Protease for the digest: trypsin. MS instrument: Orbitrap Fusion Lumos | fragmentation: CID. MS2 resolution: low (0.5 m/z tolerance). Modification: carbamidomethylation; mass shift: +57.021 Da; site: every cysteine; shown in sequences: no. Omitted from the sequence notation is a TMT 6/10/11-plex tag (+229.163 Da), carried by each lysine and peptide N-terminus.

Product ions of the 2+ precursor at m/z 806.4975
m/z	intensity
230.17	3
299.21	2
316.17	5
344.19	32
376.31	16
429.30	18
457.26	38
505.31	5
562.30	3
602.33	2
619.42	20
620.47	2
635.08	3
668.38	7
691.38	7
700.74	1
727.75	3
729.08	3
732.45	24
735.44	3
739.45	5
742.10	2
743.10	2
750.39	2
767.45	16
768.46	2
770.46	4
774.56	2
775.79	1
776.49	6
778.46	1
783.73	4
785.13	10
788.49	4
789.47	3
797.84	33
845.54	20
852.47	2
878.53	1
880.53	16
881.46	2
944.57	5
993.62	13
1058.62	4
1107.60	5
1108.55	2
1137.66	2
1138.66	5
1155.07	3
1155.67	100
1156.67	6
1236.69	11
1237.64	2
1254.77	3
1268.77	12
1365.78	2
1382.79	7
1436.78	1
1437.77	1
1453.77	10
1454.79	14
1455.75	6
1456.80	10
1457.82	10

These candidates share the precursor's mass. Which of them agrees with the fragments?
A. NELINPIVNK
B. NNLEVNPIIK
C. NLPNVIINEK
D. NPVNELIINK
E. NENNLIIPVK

C. The matched b and y ions number 6 for A, 9 for B, 18 for C, 6 for D and 6 for E.

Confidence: 0.99
Peak assignments: 376.31 y1, 505.31 y2, 619.42 y3, 732.45 y4, 845.54 y5, 944.57 y6, 1058.62 y7, 1155.67 y8, 1268.77 y9, 635.08 y9²⁺, 344.19 b1, 457.26 b2, 668.38 b4, 767.45 b5, 880.53 b6, 993.62 b7, 1107.60 b8, 1236.69 b9, 602.33 y3-NH3, 1137.66 y8-H2O, 1138.66 y8-NH3, 750.39 b5-NH3, 316.17 a1, 429.30 a2, 739.45 a5, 797.84 p-H2O²⁺, 620.47 y3 13C, 768.46 b5 13C, 881.46 b6 13C, 1108.55 b8 13C, 1156.67 y8 13C, 1237.64 b9 13C